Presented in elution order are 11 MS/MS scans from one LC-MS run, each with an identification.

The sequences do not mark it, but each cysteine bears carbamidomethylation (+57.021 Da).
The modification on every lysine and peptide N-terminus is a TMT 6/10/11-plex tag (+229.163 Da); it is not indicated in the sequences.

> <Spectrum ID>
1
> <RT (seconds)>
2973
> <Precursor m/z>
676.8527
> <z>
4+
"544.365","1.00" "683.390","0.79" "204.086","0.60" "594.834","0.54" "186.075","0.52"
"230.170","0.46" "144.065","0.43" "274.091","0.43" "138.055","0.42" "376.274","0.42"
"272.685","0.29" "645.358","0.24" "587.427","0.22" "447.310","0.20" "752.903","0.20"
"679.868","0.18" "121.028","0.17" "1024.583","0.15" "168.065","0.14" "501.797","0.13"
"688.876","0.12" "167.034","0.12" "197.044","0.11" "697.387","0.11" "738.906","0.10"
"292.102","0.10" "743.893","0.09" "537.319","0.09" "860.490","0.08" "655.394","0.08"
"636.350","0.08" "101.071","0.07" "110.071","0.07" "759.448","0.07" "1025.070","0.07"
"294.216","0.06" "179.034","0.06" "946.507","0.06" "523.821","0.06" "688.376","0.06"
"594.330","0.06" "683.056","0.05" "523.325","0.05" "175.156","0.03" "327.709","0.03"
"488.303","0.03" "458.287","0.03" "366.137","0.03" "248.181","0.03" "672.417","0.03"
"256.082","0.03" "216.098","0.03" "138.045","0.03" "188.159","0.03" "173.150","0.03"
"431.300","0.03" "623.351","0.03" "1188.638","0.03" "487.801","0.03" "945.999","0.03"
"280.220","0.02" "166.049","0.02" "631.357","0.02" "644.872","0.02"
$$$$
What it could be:
1) KPSGSSADTSQPAK, carrying O-linked sugar of composition HexNAc1Hex1NeuAc1 (+656.228 Da) at an undetermined site 90%
Labelled peaks:
Q immonium	101.071
oxonium HexNAc fragment	138.055
oxonium HexNAc fragment	144.065
oxonium HexNAc-2H2O	168.065
oxonium HexNAc-H2O	186.075
oxonium HexNAc	204.086
internal-SQ	216.098
cleaved tag	230.170
y3++	272.685
oxonium NeuAc-H2O	274.091
oxonium NeuAc	292.102
b1++	294.216
oxonium HexHexNAc	366.137
y1	376.274
y2	447.310
b5++	458.287
b6++	501.797
b7++	537.319
y3	544.365
b1	587.427
b8++	594.834
b9-H2O++	636.350
b9++	645.358
y4-NH3	655.394
y4	672.417
b10-H2O++	679.868
Y0+++	683.390
b10++	688.876
b11-H2O++	743.893
b11++	752.903
y5	759.448
y6	860.490
Y0++	1024.583

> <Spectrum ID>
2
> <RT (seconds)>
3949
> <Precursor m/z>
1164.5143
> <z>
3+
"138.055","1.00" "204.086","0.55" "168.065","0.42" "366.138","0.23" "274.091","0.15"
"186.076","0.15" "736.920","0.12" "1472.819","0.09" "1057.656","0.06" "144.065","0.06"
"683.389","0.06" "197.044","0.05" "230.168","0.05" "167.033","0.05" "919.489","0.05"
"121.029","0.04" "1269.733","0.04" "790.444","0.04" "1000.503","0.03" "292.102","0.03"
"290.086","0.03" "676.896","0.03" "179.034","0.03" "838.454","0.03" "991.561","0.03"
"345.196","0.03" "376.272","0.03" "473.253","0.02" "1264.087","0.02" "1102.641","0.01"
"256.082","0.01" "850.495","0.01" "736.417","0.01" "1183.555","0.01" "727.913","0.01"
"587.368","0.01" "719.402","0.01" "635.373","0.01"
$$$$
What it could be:
1) DQPIPNK with an N-glycan of about 2222 Da, composition not settled 90%
Labelled peaks:
oxonium HexNAc fragment	138.055
oxonium HexNAc fragment	144.065
oxonium HexNAc-2H2O	168.065
oxonium HexNAc-H2O	186.076
oxonium HexNAc	204.086
cleaved tag	230.168
oxonium NeuAc-H2O	274.091
oxonium NeuAc	292.102
b1	345.196
oxonium HexHexNAc	366.138
y1	376.272
b2	473.253
y3	587.368
Y0++	635.373
b4	683.389
Y1++	736.920
Y2++	838.454
Y3++	919.489
Y4++	1000.503
Y1	1472.819

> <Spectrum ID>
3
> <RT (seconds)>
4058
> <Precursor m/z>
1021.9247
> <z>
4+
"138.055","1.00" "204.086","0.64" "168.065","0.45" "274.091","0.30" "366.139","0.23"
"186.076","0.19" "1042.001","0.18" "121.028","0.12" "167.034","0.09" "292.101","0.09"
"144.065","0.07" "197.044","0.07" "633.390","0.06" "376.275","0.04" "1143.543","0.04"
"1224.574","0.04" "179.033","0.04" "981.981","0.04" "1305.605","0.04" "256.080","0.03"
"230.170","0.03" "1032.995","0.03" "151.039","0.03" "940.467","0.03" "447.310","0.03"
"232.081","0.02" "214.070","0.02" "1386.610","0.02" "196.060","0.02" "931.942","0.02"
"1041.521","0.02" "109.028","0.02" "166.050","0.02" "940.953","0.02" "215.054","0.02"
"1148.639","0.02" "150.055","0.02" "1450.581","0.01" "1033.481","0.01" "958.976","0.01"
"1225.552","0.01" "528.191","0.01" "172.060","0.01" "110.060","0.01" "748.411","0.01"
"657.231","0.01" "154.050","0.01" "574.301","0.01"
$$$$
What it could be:
1) ENTGGN[+2204.7724]NSEDWAK 90%
Calculated mass: 4083.6838 Da
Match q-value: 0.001
Labelled peaks:
oxonium HexNAc fragment	138.055
oxonium HexNAc fragment	144.065
oxonium HexNAc-2H2O	168.065
oxonium HexNAc-H2O	186.076
oxonium HexNAc	204.086
cleaved tag	230.170
oxonium NeuAc-H2O	274.091
oxonium NeuAc	292.101
oxonium HexHexNAc	366.139
y1	376.275
y2	447.310
oxonium Hex2HexNAc	528.191
b3	574.301
y3	633.390
oxonium HexHexNAcNeuAc	657.231
y4	748.411
Y0++	940.467
Y1++	1042.001
Y2++	1143.543
Y3++	1224.574
Y4++	1305.605
Y5++	1386.610

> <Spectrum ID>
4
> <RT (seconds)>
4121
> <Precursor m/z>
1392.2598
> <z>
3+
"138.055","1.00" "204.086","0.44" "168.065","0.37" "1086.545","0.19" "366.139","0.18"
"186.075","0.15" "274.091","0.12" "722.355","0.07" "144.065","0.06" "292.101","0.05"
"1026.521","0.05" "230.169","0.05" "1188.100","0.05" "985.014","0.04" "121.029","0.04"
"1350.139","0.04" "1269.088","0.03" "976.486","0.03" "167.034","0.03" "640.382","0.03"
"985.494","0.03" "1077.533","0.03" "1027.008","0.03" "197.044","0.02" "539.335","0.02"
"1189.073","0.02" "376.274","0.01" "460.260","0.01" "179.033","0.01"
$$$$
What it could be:
1) TEFDHNEN[+2204.7724]ITYK via the M+1 peak 90%
Calculated mass: 4172.7719 Da
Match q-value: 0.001
Labelled peaks:
oxonium HexNAc fragment	138.055
oxonium HexNAc fragment	144.065
oxonium HexNAc-2H2O	168.065
oxonium HexNAc-H2O	186.075
oxonium HexNAc	204.086
cleaved tag	230.169
oxonium NeuAc-H2O	274.091
oxonium NeuAc	292.101
oxonium HexHexNAc	366.139
y1	376.274
b2	460.260
y2	539.335
y3	640.382
b4	722.355
Y0++	985.014
Y1++	1086.545
Y2++	1188.100
Y3++	1269.088
Y4++	1350.139

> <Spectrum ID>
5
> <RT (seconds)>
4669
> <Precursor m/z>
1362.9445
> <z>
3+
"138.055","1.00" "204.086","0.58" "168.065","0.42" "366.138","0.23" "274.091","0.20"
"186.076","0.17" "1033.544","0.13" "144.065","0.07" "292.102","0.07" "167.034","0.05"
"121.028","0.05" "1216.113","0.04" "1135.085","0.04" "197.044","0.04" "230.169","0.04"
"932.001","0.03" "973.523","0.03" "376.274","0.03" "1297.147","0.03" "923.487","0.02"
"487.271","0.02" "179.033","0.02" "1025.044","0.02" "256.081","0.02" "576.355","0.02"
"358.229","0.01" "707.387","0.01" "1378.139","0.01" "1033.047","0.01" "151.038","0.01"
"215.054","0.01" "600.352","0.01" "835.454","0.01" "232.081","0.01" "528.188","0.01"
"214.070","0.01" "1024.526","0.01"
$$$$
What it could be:
1) QELNNSLQMAEK plus an N-glycan near 2223 Da; its composition is open, taking the precursor as the M+1 isotope peak 90%
Labelled peaks:
oxonium HexNAc fragment	138.055
oxonium HexNAc fragment	144.065
oxonium HexNAc-2H2O	168.065
oxonium HexNAc-H2O	186.076
oxonium HexNAc	204.086
cleaved tag	230.169
b1	358.229
oxonium HexHexNAc	366.138
y1	376.274
b2	487.271
oxonium Hex2HexNAc	528.188
y3	576.355
b3	600.352
y5	835.454
Y0++	932.001
Y1++	1033.544
Y2++	1135.085
Y3++	1216.113
Y4++	1297.147

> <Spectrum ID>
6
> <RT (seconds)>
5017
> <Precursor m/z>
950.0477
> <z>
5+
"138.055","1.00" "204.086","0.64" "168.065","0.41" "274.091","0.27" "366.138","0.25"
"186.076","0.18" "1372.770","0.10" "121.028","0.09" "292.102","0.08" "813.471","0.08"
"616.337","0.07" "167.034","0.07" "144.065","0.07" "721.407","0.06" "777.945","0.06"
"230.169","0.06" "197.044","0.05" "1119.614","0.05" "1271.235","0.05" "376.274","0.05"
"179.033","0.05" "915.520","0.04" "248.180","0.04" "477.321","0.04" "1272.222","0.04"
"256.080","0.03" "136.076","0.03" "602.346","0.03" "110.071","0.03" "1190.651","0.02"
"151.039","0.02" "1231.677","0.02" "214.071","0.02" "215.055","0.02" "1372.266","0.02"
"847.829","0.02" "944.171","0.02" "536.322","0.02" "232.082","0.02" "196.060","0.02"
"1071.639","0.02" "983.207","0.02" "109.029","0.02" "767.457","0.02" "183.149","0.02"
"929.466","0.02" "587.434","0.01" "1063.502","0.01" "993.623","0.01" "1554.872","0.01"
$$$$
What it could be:
1) KVCPQCPLLAPLN[+2204.7724]DTK 90%
Calculated mass: 4745.2152 Da
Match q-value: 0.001
Labelled peaks:
oxonium HexNAc fragment	138.055
oxonium HexNAc fragment	144.065
oxonium HexNAc-2H2O	168.065
oxonium HexNAc-H2O	186.076
oxonium HexNAc	204.086
cleaved tag	230.169
oxonium NeuAc-H2O	274.091
oxonium NeuAc	292.102
oxonium HexHexNAc	366.138
y1	376.274
y2	477.321
b5++	536.322
b1	587.434
b6++	616.337
b8++	721.407
b9++	777.945
b10++	813.471
Y0+++	847.829
Y1+++	915.520
Y2+++	983.207
b5	1071.639
b6	1231.677
Y0++	1271.235
Y1++	1372.770
b9	1554.872

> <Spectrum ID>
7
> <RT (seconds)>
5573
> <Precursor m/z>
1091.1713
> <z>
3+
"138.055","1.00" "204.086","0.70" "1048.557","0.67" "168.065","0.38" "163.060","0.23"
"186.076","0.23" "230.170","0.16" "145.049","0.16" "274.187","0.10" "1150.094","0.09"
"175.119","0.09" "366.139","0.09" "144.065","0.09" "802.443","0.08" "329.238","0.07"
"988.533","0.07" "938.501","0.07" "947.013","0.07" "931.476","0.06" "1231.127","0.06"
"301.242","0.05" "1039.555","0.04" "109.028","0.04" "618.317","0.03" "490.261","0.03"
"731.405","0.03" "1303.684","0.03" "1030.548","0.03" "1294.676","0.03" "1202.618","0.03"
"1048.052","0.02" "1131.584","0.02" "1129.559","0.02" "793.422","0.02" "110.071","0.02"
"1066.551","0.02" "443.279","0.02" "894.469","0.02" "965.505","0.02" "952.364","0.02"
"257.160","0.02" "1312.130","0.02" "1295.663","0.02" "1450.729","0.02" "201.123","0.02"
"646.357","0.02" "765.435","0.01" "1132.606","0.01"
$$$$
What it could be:
1) VN[+1378.4757]FTATVEALQSEVR 90%
Calculated mass: 3270.4963 Da
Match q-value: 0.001
Labelled peaks:
oxonium HexNAc fragment	138.055
oxonium HexNAc fragment	144.065
oxonium HexNAc-2H2O	168.065
y1	175.119
oxonium HexNAc-H2O	186.076
internal-TV	201.123
oxonium HexNAc	204.086
cleaved tag	230.170
y2-NH3	257.160
y2	274.187
a1	301.242
b1	329.238
oxonium HexHexNAc	366.139
b2	443.279
y4	490.261
y5	618.317
y6	731.405
y7	802.443
y8	931.476
Y0++	947.013
y9	1030.548
Y1++	1048.557
y10	1131.584
Y2++	1150.094
y11	1202.618
Y3++	1231.127
y12	1303.684
Y4++	1312.130
y13	1450.729

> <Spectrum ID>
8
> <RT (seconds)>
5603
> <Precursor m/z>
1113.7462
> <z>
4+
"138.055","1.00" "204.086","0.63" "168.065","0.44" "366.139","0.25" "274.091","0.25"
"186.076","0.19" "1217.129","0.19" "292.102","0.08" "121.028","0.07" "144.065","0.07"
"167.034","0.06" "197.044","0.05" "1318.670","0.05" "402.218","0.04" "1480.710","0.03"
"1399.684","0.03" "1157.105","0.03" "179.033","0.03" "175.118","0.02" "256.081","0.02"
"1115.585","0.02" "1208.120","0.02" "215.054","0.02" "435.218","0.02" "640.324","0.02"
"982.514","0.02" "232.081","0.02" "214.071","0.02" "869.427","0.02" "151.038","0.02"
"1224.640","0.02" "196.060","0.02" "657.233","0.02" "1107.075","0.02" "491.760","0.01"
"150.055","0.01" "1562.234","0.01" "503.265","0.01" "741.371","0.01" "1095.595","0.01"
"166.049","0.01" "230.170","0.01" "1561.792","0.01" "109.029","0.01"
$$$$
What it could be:
1) GDTHTQILEGLGFNLTER plus an N-glycan near 2222 Da; its composition is open 90%
Labelled peaks:
oxonium HexNAc fragment	138.055
oxonium HexNAc fragment	144.065
oxonium HexNAc-2H2O	168.065
y1	175.118
oxonium HexNAc-H2O	186.076
oxonium HexNAc	204.086
cleaved tag	230.170
oxonium NeuAc-H2O	274.091
oxonium NeuAc	292.102
oxonium HexHexNAc	366.139
b2	402.218
b6++	435.218
b7++	491.760
b3	503.265
b4	640.324
oxonium HexHexNAcNeuAc	657.233
b5	741.371
b6	869.427
b7	982.514
b8	1095.595
Y0++	1115.585
Y1++	1217.129
b9	1224.640
Y2++	1318.670
Y3++	1399.684
Y4++	1480.710

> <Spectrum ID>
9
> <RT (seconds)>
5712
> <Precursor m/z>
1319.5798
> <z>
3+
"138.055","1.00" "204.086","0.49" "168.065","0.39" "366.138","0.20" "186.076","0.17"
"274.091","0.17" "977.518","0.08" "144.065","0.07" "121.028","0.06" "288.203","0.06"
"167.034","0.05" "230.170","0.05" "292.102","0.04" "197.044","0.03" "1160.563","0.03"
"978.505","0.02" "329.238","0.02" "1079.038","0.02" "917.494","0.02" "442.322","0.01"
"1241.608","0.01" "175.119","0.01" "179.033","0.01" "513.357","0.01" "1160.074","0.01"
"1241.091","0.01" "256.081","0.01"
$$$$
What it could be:
1) VIATYLN[+2204.7724]ESQDLR via the M+1 peak 90%
Calculated mass: 3954.7188 Da
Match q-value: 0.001
Labelled peaks:
oxonium HexNAc fragment	138.055
oxonium HexNAc fragment	144.065
oxonium HexNAc-2H2O	168.065
y1	175.119
oxonium HexNAc-H2O	186.076
oxonium HexNAc	204.086
cleaved tag	230.170
oxonium NeuAc-H2O	274.091
y2	288.203
oxonium NeuAc	292.102
b1	329.238
oxonium HexHexNAc	366.138
b2	442.322
b3	513.357
Y1++	977.518
Y3++	1160.074

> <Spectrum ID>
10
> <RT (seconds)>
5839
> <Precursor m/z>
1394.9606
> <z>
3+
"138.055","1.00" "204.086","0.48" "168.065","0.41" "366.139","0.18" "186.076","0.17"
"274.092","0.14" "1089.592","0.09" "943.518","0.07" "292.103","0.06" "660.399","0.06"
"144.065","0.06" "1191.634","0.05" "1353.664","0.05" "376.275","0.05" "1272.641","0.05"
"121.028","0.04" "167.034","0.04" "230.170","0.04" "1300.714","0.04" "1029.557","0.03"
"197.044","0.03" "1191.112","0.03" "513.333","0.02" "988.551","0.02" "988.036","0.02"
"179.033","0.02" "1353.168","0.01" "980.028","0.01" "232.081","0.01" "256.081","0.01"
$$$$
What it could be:
1) NLSMPLFPADFHK, glycosylated (about 2206 Da of glycan, composition uncertain), taking the precursor as the M+2 isotope peak 90%
Labelled peaks:
oxonium HexNAc fragment	138.055
oxonium HexNAc fragment	144.065
oxonium HexNAc-2H2O	168.065
oxonium HexNAc-H2O	186.076
oxonium HexNAc	204.086
cleaved tag	230.170
oxonium NeuAc-H2O	274.092
oxonium NeuAc	292.103
oxonium HexHexNAc	366.139
y1	376.275
y2	513.333
y3	660.399
y6	943.518
Y0++	988.036
Y1++	1089.592
y9	1300.714
Y4++	1353.168

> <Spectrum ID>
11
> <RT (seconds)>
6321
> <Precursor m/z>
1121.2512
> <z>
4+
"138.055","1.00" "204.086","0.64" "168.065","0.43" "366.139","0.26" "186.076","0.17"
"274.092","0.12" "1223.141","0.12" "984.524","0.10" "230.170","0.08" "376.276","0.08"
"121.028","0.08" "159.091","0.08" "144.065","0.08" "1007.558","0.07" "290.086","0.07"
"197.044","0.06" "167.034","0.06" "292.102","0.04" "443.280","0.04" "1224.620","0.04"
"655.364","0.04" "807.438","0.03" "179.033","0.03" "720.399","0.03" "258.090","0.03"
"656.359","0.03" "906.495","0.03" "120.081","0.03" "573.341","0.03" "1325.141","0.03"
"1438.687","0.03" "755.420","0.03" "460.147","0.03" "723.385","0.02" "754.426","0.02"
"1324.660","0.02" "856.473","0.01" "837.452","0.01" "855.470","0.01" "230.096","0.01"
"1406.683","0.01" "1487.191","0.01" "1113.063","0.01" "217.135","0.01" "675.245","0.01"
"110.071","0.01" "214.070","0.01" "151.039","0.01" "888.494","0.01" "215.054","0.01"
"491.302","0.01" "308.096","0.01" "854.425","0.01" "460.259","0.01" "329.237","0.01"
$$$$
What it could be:
1) ETLFSVTPGLNMTMDK with an N-glycan of about 2239 Da, composition not settled, taking the precursor as the M+1 isotope peak 90%
Labelled peaks:
F immonium	120.081
oxonium HexNAc fragment	138.055
oxonium HexNAc fragment	144.065
oxonium HexNAc-2H2O	168.065
oxonium HexNAc-H2O	186.076
oxonium HexNAc	204.086
cleaved tag	230.170
oxonium HexHexNAc	366.139
y1	376.276
b2	460.259
y2	491.302
b3	573.341
b4	720.399
y4	723.385
b5	807.438
y5	854.425
b6-H2O	888.494
b7	1007.558
Y1++	1223.141
Y2++	1324.660

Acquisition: The analysed material came from Felis catus. The study looks for serum protein biomarkers of feline primary cardiomyopathy with congestive heart failure. Serum from cats with cardiomyopathy and congestive heart failure, cats with asymptomatic cardiomyopathy and healthy cats was compared by TMT-based quantitative proteomics. Each run is a TMT sixplex pool of five samples plus a pooled internal standard. Conditions of this sample: material: serum. Digestion protease: trypsin. Mass spectrometer used: Q Exactive.